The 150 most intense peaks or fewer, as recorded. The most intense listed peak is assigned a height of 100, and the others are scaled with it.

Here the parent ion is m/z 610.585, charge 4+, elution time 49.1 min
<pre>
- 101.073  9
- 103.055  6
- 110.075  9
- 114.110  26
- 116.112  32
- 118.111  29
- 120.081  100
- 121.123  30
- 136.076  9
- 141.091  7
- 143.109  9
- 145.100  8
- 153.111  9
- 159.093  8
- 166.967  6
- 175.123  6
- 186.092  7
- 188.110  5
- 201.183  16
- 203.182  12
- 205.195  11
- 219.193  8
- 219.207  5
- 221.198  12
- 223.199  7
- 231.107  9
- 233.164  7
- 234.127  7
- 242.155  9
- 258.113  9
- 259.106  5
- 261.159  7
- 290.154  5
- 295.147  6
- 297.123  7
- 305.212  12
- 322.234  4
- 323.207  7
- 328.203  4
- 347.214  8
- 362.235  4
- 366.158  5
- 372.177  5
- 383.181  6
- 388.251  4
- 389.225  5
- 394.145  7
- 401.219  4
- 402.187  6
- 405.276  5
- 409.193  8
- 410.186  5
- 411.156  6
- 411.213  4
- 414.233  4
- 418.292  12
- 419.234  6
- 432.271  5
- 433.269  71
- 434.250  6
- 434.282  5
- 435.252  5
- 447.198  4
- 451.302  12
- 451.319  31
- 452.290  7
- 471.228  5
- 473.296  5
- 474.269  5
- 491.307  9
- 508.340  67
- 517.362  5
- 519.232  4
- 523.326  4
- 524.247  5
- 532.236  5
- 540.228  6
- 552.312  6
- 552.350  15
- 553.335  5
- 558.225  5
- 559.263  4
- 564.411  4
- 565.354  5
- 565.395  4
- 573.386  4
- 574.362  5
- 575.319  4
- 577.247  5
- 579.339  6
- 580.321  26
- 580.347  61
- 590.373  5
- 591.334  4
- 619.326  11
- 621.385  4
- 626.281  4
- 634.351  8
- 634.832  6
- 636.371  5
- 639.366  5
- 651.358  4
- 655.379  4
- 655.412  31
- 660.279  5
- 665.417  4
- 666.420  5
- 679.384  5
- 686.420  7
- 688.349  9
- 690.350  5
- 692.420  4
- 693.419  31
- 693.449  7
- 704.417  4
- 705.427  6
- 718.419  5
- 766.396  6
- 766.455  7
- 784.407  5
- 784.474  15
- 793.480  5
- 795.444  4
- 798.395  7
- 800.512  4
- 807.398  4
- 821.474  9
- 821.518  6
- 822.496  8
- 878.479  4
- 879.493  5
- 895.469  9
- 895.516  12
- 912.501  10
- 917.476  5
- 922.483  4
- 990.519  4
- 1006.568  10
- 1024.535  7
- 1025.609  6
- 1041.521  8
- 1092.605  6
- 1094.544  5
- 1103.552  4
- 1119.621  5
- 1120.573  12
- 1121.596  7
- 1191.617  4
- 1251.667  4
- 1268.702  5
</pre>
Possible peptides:
  [iTRAQ8plex]-QFLQGQNFFLQEFGK[iTRAQ8plex]: 0.99
Modified residues: an iTRAQ 8-plex tag on the N-terminus and an iTRAQ 8-plex tag on K15; Monoisotopic mass: 2438.3208 Da; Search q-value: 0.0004; Taxon: Felis catus; Measured neutral mass: 2438.311 Da; Order not shown by the fragments: G5-Q6, N7-F9, Q11-E12
Annotation: 114.11 [reporter ion]; 116.11 [reporter ion]; 118.11 [reporter ion]; 121.12 [reporter ion]; 305.21 [intact tag]; 328.20 [y(3)^2+]; 405.28 [a(1)]; 433.27 [b(1)]; 447.20 [int(GQNF)]; 451.32 [y(1)]; 491.31 [y(2)-NH3]; 508.34 [y(2)]; 552.35 [a(2)]; 580.35 [b(2)]; 651.36 [y(8)-H2O^2+]; 655.41 [y(3)]; 665.42 [a(3)]; 693.42 [b(3)]; 766.46 [y(4)-H2O]; 821.47 [b(4)]; 895.47 [y(5)-NH3]; 912.50 [y(5)]; 1006.57 [b(6)]; 1025.61 [y(6)]

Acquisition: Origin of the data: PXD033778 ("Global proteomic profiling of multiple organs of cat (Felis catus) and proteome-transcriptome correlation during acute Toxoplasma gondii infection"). This one is from Felis catus. Recorded for this sample: time: 7 days post-infection. Peptides were generated by digestion with trypsin. The measurements were made on TripleTOF 5600.